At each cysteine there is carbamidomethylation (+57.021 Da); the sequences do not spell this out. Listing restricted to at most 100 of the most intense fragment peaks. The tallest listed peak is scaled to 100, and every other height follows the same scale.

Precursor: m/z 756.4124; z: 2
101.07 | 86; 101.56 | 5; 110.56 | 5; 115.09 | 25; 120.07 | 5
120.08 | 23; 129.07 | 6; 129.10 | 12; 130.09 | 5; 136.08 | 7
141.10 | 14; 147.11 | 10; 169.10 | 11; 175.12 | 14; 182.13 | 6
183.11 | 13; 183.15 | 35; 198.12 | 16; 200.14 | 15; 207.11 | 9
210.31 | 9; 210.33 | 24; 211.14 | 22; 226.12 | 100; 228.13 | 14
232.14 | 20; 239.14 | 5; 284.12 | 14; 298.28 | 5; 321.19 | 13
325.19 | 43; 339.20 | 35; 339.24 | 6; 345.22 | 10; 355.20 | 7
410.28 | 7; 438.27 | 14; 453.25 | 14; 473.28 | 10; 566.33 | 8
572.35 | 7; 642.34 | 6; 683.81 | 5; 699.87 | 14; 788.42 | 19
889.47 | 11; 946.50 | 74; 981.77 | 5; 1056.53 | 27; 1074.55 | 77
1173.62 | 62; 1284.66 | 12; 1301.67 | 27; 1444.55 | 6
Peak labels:
ion	m/z
y1	175.12
y2	232.14
y3	345.22
y4	473.28
y5	572.35
y7	788.42
y8	889.47
y9	946.50
y10	1074.55
y11	1173.62
y12	1301.67
y13++	699.87
b2	211.14
b3	339.20
b4	438.27
b5	566.33
y10-H2O	1056.53
y12-NH3	1284.66
y12-H2O++	642.34
b3-H2O	321.19
a2	183.15
a4	410.28
int PQ-CO	198.12
int QV-CO	200.14
int PQ	226.12
int QV	228.13
int PQV	325.19
int PQVQ	453.25
imm(Q)	101.07
Proposed sequence: LPQVQGTSEVQIGR (very strong)
Chemical formula: C64H110N20O22 | Calculated mass: 1510.8104 Da | Error: -0.1 ppm | Residues the ladder does not order: S8-E9

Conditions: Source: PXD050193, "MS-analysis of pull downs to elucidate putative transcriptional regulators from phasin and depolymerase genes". Sample organism: Cupriavidus necator H16. Enzyme used for proteolysis: trypsin. The spectra were recorded on Q Exactive HF. Multiply charged fragments may be listed at their singly charged m/z, since the data were charge-deconvoluted.